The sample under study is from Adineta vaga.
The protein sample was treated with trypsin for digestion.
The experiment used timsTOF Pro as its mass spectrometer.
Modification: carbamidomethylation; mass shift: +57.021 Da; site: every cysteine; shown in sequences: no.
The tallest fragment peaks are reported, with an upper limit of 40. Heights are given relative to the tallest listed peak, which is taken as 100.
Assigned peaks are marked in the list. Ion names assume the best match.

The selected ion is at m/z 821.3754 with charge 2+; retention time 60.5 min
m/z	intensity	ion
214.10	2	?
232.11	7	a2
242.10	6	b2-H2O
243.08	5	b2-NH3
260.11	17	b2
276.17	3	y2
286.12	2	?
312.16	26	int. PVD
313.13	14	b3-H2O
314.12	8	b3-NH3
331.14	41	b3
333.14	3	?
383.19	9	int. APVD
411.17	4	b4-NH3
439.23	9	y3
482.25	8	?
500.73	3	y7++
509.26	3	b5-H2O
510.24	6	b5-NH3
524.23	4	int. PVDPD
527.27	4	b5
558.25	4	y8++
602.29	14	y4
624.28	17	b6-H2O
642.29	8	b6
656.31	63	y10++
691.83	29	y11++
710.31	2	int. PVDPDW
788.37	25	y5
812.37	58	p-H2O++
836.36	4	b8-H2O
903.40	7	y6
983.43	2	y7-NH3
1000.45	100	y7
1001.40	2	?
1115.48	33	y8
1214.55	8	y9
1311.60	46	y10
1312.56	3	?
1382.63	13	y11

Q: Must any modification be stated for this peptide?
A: Modifications to report: none.

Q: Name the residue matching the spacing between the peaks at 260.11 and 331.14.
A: The observed gap, 71.03, agrees with the residue mass of alanine (A), 71.04.

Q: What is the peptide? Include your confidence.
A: QMAPVDPDWYYTR (almost certain)

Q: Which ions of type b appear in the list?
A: b2, b3, b5 and b6.